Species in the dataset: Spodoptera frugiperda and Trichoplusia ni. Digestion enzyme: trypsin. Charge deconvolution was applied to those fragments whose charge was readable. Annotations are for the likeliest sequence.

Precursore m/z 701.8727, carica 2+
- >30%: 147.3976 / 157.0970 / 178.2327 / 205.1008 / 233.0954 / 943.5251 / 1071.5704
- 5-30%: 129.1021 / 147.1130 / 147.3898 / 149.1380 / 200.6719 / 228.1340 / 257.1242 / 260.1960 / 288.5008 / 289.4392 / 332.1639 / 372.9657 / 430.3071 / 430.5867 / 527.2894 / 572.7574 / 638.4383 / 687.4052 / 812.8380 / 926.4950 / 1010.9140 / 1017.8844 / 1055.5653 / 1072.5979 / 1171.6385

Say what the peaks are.
147.1130 = y1, 260.1960 = y2, 430.3071 = y4, 687.4052 = y6, 943.5251 = y8, 1071.5704 = y9, 233.0954 = b2, 332.1639 = b3, 129.1021 = y1-H2O, 926.4950 = y8-NH3, 527.2894 = y9-H2O(2+), 205.1008 = a2, 228.1340 = internal VQ, 257.1242 = internal QQ

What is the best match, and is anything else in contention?
#1 TMVQQQQEAVIK, 99%

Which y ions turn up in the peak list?
y1, y2, y4, y6, y8 and y9.